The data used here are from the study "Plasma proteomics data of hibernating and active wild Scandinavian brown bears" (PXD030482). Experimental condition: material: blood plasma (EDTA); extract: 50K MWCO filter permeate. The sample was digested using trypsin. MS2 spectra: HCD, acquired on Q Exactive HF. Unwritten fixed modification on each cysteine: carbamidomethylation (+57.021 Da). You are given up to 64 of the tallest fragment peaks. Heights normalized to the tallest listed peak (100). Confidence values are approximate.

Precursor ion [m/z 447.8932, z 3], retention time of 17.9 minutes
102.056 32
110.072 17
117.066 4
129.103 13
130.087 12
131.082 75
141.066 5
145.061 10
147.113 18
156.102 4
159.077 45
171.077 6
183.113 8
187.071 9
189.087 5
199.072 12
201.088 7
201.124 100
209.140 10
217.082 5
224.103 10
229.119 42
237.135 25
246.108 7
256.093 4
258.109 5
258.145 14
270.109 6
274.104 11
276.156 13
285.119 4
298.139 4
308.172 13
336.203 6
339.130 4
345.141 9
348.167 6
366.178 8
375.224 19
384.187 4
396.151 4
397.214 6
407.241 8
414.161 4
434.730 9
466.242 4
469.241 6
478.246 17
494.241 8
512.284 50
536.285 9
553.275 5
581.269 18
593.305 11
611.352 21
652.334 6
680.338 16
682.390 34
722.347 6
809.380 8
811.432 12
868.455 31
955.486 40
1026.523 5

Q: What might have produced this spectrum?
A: VESASGEAVHVEK (99%)

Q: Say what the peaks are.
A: a2 = 201.124, int. SA-CO = 131.082, y4 = 512.284, int. SA = 159.077, b2 = 229.119, y9 = 955.486, y6 = 682.390, immonium E = 102.056, y8 = 868.455, int. VH = 237.135, y5 = 611.352, y3 = 375.224, y1 = 147.113, y9²⁺ = 478.246, immonium H = 110.072, y2-H2O = 258.145, y2 = 276.156, int. AVH = 308.172, y1-H2O = 129.103, y7 = 811.432, y1-NH3 = 130.087, int. ES-H2O = 199.072, int. SGE = 274.104, int. VH-CO = 209.140, int. SG = 145.061, y8²⁺ = 434.730, int. ASGE = 345.141, int. GE = 187.071, int. HVE = 366.178, int. AVHV = 407.241, int. EA = 201.088, int. SAS = 246.108, y9-H2O²⁺ = 469.241, int. HVE-H2O = 348.167, int. VHV = 336.203, y7-H2O²⁺ = 397.214, int. GEA = 258.109, int. ES = 217.082, int. SA-H2O = 141.066, int. ES-CO = 189.087, y10 = 1026.523, int. SGE-H2O = 256.093, int. SG-CO = 117.066, b3-H2O = 298.139

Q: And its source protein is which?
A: Alpha-2-HS-glycoprotein (AHSG, A0A452RLE3, Ursus americanus), residues 250 to 262; number of other genes with the same peptide: 1.